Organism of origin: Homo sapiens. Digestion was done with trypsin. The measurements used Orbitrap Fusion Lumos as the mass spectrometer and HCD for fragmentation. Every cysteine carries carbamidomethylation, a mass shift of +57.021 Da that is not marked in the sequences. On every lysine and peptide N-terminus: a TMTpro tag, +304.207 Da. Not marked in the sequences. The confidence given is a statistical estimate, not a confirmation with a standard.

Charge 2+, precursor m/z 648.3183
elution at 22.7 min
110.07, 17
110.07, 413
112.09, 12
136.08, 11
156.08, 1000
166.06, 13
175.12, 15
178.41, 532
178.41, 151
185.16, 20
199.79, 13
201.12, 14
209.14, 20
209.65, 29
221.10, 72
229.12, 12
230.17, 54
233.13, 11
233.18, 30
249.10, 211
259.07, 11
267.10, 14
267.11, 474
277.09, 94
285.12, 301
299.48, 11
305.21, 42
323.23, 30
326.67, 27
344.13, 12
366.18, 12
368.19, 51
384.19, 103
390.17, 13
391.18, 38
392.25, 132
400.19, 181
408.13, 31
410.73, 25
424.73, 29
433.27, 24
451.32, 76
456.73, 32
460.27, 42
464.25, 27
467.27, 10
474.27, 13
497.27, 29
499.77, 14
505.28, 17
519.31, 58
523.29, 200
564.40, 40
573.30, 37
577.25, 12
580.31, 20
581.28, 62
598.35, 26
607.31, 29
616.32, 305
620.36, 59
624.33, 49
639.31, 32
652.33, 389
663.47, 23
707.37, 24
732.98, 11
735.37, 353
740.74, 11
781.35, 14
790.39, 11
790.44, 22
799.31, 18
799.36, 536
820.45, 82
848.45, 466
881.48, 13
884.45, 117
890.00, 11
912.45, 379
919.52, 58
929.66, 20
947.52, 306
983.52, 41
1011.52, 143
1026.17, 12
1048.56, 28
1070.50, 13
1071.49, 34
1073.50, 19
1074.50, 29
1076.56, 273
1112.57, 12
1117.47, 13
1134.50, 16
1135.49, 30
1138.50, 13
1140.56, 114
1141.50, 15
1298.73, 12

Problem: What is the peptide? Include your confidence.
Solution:
#1 SMEM[Oxidation]LVEH (near certain)

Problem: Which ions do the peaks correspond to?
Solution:
m/z 110.07: imm. H
m/z 156.08: y_1
m/z 201.12: internal VE-CO
m/z 229.12: internal VE
m/z 259.07: internal EM[Oxidation]-H2O
m/z 267.11: y_2-H2O
m/z 277.09: internal EM[Oxidation]
m/z 285.12: y_2
m/z 305.21: intact tag
m/z 366.18: y_3-H2O
m/z 384.19: y_3
m/z 390.17: internal EM[Oxidation]L
m/z 392.25: b_1
m/z 408.13: internal MEM[Oxidation]
m/z 497.27: y_4
m/z 505.28: b_2-H2O
m/z 523.29: b_2
m/z 580.31: y_5-CH4SO
m/z 616.32: precursor-CH4SO++
m/z 624.33: a_3
m/z 639.31: precursor-H2O++
m/z 652.33: b_3
m/z 735.37: b_4-CH4SO
m/z 781.35: b_4-H2O
m/z 799.36: b_4
m/z 848.45: b_5-CH4SO
m/z 884.45: a_5
m/z 912.45: b_5
m/z 947.52: b_6-CH4SO
m/z 983.52: a_6
m/z 1011.52: b_6
m/z 1076.56: b_7-CH4SO
m/z 1112.57: a_7
m/z 1140.56: b_7

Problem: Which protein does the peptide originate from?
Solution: 26S proteasome non-ATPase regulatory subunit 13 (PSMD13, Q9UNM6), residues 362 to 369.

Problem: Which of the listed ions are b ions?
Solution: b1, b2, b3, b4, b5, b6 and b7.